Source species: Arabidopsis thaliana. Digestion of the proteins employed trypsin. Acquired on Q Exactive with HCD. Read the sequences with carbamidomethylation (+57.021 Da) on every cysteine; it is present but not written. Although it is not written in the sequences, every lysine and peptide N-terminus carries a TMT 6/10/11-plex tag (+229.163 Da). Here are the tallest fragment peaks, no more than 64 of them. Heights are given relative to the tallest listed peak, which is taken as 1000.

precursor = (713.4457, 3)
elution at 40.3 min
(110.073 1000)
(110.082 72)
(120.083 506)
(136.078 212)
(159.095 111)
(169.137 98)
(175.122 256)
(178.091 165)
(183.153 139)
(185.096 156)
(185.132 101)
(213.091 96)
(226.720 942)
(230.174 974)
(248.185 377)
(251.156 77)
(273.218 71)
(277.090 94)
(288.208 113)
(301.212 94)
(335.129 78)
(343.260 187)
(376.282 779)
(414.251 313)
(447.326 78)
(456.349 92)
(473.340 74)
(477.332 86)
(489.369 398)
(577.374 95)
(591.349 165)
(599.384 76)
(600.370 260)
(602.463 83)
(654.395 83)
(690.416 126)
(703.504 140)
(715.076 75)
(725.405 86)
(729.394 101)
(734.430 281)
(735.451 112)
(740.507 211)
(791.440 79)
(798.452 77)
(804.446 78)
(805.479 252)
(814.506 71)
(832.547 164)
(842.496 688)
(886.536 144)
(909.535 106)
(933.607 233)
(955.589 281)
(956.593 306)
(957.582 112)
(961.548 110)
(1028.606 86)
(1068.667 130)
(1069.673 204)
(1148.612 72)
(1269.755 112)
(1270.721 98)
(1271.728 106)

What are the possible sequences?
ALGEIEILHTETLLK [0.99]

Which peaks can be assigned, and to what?
110.073 [imm(H)], 230.174 [whole tag], 273.218 [a(1)], 301.212 [b(1)], 376.282 [y(1)], 489.369 [y(2)], 600.370 [b(4)], 703.504 [y(4)], 814.506 [a(6)], 832.547 [y(5)], 842.496 [b(6)], 933.607 [y(6)], 955.589 [b(7)], 956.593 [b(7) isotope], 957.582 [b(7) 2nd isotope], 1068.667 [b(8)], 1069.673 [prec 2+]

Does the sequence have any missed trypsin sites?
No missed cleavages.

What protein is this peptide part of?
Protein EMSY-LIKE 3 (EML3, F4K2F0), residues 335 to 349.